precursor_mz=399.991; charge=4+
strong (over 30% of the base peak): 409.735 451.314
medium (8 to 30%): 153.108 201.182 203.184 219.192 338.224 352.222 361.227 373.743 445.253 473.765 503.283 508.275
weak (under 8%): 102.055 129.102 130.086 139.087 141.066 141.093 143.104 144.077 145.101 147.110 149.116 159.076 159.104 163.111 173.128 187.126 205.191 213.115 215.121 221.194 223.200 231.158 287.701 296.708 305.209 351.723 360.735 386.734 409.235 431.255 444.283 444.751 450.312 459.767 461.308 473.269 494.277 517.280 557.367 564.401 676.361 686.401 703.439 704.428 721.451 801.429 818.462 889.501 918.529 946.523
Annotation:
102.055 E immonium
231.158 b(1)++
287.701 b(2)++
305.209 tag ion
352.222 b(3)++
409.735 b(4)++
445.253 b(5)++
451.314 y(1)
461.308 b(1)
473.765 b(6)++
503.283 y(7)-H2O++
508.275 b(7)-H2O++
517.280 b(7)++
557.367 b(2)-NH3
564.401 y(2)
703.439 b(3)
801.429 b(4)-NH3
818.462 b(4)
889.501 b(5)
918.529 a(6)
946.523 b(6)
Proposed sequence: (+304.21)-RLEN(+0.98)AGSLK(+304.21) 99%
Modifications: an iTRAQ 8-plex tag on the N-terminus, deamidation on N4 and an iTRAQ 8-plex tag on K9 | Theoretical neutral mass: 1595.9456 Da | Intensity explained: 57% | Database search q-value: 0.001 | Species: Capra hircus

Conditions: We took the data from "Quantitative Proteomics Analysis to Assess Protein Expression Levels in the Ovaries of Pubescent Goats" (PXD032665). This one is from Capra hircus. Sample conditions: strain: Anhui white goat; material: ovary; itraq mix: prepubertal and pubertal ovaries. Protease used: trypsin. Instrument: Q Exactive HF.